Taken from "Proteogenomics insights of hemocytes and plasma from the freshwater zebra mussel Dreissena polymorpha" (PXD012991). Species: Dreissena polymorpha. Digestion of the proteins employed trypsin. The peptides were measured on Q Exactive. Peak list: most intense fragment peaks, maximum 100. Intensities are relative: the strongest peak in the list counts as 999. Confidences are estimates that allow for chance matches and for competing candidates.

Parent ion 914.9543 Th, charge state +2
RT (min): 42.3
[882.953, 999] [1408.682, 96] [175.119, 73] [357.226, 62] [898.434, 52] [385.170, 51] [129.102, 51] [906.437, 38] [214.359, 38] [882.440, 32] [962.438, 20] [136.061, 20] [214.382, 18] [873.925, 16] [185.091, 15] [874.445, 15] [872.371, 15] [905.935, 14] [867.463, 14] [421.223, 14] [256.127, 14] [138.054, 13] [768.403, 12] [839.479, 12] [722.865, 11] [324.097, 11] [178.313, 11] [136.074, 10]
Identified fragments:
  175.119 y1
  185.091 b2
  256.127 b3
  357.226 y3-CH4SO
  385.170 b4
  421.223 y3
  722.865 y13++
  768.403 b7
  867.463 b8
  882.953 prec-CH4SO++
  898.434 y9-CH4SO
  905.935 prec-H2O++
  906.437 prec-NH3++
  962.438 y9
  1408.682 b14
Interpretation: (ac)-AAAEVQRVPSNAGDM(ox)VR (confidence 0.90)
Theoretical neutral mass: 1827.8897 Da
Precursor error: +2.4 ppm
Explained intensity: 85%
Backbone bonds with an ion: 7 of 16
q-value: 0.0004
Protein: Septin (DPMN_159526, A0A9D4IMX2)
Location: 2-18
Taxon: Dreissena polymorpha
Order not shown by the fragments: A1-A2, V5-R7, P9-D14, M15-V16